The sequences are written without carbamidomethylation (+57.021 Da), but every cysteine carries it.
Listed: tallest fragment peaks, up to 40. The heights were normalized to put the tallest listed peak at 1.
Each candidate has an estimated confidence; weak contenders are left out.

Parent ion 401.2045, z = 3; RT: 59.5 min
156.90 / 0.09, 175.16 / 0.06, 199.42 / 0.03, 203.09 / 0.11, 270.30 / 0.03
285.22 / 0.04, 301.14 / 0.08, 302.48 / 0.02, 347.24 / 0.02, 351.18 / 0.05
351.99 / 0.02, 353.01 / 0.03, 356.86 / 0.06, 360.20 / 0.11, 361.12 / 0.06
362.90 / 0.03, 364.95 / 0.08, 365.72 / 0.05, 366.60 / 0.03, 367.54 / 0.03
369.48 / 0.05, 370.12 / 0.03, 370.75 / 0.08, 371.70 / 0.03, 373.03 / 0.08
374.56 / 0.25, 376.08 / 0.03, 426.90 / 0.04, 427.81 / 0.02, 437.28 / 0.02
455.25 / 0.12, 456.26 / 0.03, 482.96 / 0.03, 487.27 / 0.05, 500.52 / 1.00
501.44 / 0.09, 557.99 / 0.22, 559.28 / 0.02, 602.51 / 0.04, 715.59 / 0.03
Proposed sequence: SDFHLFGPPGK
Estimated confidence: 0.99
Modifications: none
Share of listed intensity explained: 57%
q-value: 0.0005
Measured neutral mass: 1200.592 Da
Order not fixed by the main ion series: L5-F6, G7-K11
Assigned peaks: a2 = 175.16 | b2 = 203.09 | b6 2+ = 374.56 | y8 2+ = 426.90 | y5 = 455.25 | y5 isotope = 456.26 | b4 = 487.27 | y9 2+ = 500.52 | y10 2+ = 557.99

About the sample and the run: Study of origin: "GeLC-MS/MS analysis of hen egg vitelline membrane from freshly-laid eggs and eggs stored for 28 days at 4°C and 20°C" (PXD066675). Sampled organism(s): Gallus gallus. The sample: strain: Lohmann Tradition laying hens; material: egg vitelline membrane; time: 28 days storage; treatment: storage at 4 °C. The peptides come from proteins digested with trypsin. Instrument = LTQ Orbitrap Velos. Fragments were measured at unit resolution, so match them within 0.5 m/z.